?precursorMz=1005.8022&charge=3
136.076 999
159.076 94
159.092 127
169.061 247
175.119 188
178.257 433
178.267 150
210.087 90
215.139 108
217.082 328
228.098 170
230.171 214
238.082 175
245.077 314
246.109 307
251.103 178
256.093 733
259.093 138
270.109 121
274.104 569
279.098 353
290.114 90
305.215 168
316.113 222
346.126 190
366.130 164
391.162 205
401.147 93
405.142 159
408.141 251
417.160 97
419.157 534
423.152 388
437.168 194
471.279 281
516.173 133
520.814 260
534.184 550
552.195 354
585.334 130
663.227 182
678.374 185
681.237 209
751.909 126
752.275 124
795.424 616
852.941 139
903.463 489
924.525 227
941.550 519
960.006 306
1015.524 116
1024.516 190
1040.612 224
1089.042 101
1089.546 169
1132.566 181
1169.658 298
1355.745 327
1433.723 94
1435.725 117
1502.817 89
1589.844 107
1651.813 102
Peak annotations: 175.119 y1 +R | 941.550 y5 | 471.279 y5²⁺ | 1040.612 y6 +V | 520.814 y6²⁺ | 1169.658 y7 +E | 585.334 y7²⁺ | 1355.745 y8 +W | 678.374 y8²⁺ | 1502.817 y9 +F | 751.909 y9²⁺ | 1589.844 y10 +S | 795.424 y10²⁺ | 852.941 y11²⁺ +D | 903.463 y12²⁺ +T | 960.006 y13²⁺ +I | 1089.042 y15²⁺ +EE | 1132.566 y16²⁺ +S | 274.104 b3 +[Acetyl]-SGS | 437.168 b4 +Y | 552.195 b5 +D | 681.237 b6 +E | 752.275 b7 +A | 924.525 y5-NH3 | 1015.524 y14-H2O²⁺ | 169.061 b2-H2O | 256.093 b3-H2O | 419.157 b4-H2O | 534.184 b5-H2O | 663.227 b6-H2O | 159.076 a2 | 246.109 a3 | 215.139 internal IT | 217.082 internal SE | 245.077 internal DE | 251.103 internal SY | 259.093 internal EE | 279.098 internal YD | 316.113 internal DEA | 346.126 internal SEE | 366.130 internal SYD | 408.141 internal YDE | 417.160 internal EASE | 423.152 internal GSYD | 136.076 imm(Y) | 159.092 imm(W) | 305.215 intact tag | 1089.546 y15²⁺ M+1
Likeliest peptide: [Acetyl]-SGSYDEASEEITDSFWEVGNYK[TMTpro]R (99%)
Error: +3.5 ppm; Share of listed intensity explained: 84%; Bonds covered: 16 of 22; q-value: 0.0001; Organism: Mus musculus; Measured neutral mass: 3014.385 Da; Residues whose order the peaks leave open: S1-S3, G19-K22

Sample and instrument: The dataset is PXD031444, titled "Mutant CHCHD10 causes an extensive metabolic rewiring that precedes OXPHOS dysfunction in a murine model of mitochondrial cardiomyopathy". The sample was obtained from Mus musculus. Proteolysis was carried out with trypsin. For these measurements the instrument was Orbitrap Fusion Lumos and fragmentation was done by HCD.